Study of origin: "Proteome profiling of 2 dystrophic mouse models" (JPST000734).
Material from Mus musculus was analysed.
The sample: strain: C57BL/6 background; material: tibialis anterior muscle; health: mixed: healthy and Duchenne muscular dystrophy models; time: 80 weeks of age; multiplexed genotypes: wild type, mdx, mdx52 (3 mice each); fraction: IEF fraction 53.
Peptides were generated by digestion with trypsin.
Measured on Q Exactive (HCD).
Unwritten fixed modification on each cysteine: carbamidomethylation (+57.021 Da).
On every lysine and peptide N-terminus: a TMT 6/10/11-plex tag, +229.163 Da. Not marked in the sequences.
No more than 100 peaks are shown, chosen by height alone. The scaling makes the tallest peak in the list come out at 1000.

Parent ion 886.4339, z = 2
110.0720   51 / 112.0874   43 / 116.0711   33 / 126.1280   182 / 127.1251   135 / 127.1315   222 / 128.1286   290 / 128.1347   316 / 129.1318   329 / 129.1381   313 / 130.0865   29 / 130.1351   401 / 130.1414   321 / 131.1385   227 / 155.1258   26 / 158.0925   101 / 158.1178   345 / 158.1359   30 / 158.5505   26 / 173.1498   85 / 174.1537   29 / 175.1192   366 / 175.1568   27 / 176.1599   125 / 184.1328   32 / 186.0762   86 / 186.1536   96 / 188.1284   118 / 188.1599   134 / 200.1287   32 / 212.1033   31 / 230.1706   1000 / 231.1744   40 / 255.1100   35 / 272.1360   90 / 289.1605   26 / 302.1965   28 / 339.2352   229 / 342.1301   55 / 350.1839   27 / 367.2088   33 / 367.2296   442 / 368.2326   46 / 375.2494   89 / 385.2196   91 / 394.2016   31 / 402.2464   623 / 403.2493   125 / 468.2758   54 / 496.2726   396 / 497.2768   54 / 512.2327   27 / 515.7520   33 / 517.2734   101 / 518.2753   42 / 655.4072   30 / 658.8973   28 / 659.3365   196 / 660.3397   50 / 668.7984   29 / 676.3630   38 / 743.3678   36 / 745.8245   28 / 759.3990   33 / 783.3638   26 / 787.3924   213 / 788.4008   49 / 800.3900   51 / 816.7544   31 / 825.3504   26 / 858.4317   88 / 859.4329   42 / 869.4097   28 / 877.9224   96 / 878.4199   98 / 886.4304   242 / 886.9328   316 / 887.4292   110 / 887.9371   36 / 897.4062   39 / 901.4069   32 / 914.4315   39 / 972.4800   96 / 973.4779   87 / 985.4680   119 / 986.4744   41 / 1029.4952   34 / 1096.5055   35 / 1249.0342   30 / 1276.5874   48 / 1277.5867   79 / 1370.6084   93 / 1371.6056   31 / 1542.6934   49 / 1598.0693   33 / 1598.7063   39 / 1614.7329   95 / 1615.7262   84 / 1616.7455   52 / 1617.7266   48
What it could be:
1. HEYQANGPEDLNR (0.99)
Monoisotopic mass: 1770.8488 Da | Error: +2.5 ppm | Bonds covered: 11 of 12 | Source protein: Destrin (Dstn, Q9R0P5) | Location: 133-145 | Species: Mus musculus | Observed mass: 1770.853 Da | Stretches of unproven order: P8-E9
Fragment annotation: 175.1192 = y1 | 289.1605 = y2 | 402.2464 = y3 | 517.2734 = y4 | 743.3678 = y6 | 800.3900 = y7 | 914.4315 = y8 | 985.4680 = y9 | 1276.5874 = y11 | 367.2296 = b1 | 496.2726 = b2 | 659.3365 = b3 | 787.3924 = b4 | 858.4317 = b5 | 972.4800 = b6 | 1029.4952 = b7 | 1370.6084 = b10 | 158.0925 = y1-NH3 | 272.1360 = y2-NH3 | 385.2196 = y3-NH3 | 783.3638 = y7-NH3 | 897.4062 = y8-NH3 | 1096.5055 = y10-NH3 | 339.2352 = a1 | 468.2758 = a2 | 759.3990 = a4 | 877.9224 = p-NH3²⁺ | 886.4304 = p²⁺ | 342.1301 = internal PED | 110.0720 = imm. H | 112.0874 = imm. R-NH3 | 230.1706 = whole tag | 126.1280 = reporter | 127.1251 = reporter | 127.1315 = reporter | 128.1286 = reporter | 128.1347 = reporter | 129.1318 = reporter | 129.1381 = reporter | 130.1351 = reporter | 130.1414 = reporter | 131.1385 = reporter | 231.1744 = whole tag 13C | 368.2326 = b1 13C | 403.2493 = y3 13C | 497.2768 = b2 13C | 518.2753 = y4 13C | 660.3397 = b3 13C | 788.4008 = b4 13C | 859.4329 = b5 13C | 878.4199 = p-NH3²⁺ 13C | 886.9328 = p²⁺ 13C | 887.4292 = p²⁺ 13C2 | 887.9371 = p²⁺ 13C3 | 973.4779 = b6 13C | 986.4744 = y9 13C | 1371.6056 = b10 13C